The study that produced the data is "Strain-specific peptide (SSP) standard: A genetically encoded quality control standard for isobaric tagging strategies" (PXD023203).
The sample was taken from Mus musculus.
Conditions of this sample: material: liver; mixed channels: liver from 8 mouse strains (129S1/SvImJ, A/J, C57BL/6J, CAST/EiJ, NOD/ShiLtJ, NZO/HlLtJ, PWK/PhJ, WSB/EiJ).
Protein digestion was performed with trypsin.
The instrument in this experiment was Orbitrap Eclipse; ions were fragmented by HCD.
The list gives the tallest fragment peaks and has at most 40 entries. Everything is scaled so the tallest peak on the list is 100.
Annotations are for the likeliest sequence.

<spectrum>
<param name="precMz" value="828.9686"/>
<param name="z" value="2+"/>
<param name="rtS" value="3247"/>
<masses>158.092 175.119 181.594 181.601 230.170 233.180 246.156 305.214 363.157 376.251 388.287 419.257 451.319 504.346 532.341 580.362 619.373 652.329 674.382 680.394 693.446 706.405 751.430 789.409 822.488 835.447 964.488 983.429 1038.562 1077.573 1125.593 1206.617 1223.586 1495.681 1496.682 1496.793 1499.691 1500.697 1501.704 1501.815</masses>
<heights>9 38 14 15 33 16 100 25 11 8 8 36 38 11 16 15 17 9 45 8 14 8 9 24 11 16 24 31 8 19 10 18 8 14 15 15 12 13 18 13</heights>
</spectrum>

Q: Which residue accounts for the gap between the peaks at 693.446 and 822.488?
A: The interval measures 129.042 and matches glutamate (E), residue mass 129.043.

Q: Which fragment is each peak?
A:
ion	m/z
cleaved tag	305.214
b1	419.257
y1	451.319
a2	504.346
b2	532.341
y2	580.362
b3	619.373
y3	693.446
b4	706.405
y4	822.488
b5	835.447
b6	964.488
y6	1038.562
b7	1077.573
y7	1125.593
b8	1206.617

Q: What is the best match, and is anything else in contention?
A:
- (tmtpro)-NLSSEELEK(tmtpro), probability 99%

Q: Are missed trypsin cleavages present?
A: There are none.